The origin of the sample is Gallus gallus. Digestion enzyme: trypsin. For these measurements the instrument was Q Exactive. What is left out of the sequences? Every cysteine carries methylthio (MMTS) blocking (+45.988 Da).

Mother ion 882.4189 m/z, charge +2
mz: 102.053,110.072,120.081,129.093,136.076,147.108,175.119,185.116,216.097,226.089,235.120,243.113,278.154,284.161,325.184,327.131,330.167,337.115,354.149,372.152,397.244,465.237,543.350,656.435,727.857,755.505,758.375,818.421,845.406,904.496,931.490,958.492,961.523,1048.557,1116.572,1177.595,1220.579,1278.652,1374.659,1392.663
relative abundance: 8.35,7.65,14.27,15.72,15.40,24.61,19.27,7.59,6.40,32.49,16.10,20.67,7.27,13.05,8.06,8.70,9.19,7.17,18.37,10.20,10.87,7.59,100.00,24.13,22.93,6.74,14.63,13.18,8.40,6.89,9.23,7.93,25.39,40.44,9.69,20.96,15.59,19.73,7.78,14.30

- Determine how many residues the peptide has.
  It has 16 residues.

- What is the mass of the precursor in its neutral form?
  1762.823 Da [(m/z − 1.00728) × 2].

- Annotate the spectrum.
  543.350	y5
656.435	y6
755.505	y7
904.496	y8
961.523	y9
1048.557	y10
1177.595	y11
1278.652	y12
372.152	b3
216.097	a2
284.161	internal-PSV
397.244	internal-VLPS

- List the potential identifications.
  ENQNTESGCVLPSVIK
Match confidence: 99%